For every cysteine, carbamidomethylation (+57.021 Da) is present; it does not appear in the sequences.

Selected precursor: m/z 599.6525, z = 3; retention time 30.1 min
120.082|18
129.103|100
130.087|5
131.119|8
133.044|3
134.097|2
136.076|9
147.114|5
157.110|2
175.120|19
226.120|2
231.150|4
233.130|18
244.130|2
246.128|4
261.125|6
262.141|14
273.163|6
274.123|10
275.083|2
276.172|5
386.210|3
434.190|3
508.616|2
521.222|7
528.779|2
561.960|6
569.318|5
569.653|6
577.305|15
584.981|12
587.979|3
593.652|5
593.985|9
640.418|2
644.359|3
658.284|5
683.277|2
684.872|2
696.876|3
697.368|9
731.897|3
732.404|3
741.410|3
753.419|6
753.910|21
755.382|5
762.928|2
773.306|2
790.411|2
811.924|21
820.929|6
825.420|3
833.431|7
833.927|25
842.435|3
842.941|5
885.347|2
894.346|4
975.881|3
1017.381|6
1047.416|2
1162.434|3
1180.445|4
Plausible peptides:
  ICLTRPPSTPERVDR | 0.99
Modifications: only the fixed ones
Calculated monoisotopic mass: 1795.9363 Da
Mass error: -0.4 ppm
Intensity explained: 39%
Cleavages seen: 7 of 14
From protein: Venom dipeptidyl peptidase 4 (LOC113501552, A0A7E5WD01)
Precursor neutral mass: 1795.936 Da
Matched peaks: y1 +R at 175.12, y4^2 +RVD at 273.16, y6^2 +PE at 386.21, y9^2 +PST at 528.78, y10^2 +P at 577.31, y13^3 +LTR at 508.62, y14^2 +C at 842.44, y14^3 at 561.96, b2 +IC at 274.12, b5 +LTR at 644.36, b6 +P at 741.41, b14^2 at 811.92, y1-H2O at 157.11, y12-H2O^2 at 696.88, y12-NH3^2 at 697.37, y13-H2O^2 at 753.42, y13-NH3^2 at 753.91, y14-H2O^2 at 833.43, y14-NH3^2 at 833.93, a2 at 246.13, precursor-H2O^3 at 593.65, precursor-NH3^3 at 593.99, immonium C(cam) at 133.04, y14^2 isotope at 842.94

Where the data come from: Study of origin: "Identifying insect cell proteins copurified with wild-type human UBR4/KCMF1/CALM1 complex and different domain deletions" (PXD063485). Material from Trichoplusia ni was analysed. Digestion enzyme: trypsin. Acquired on Orbitrap Exploris 480 with HCD.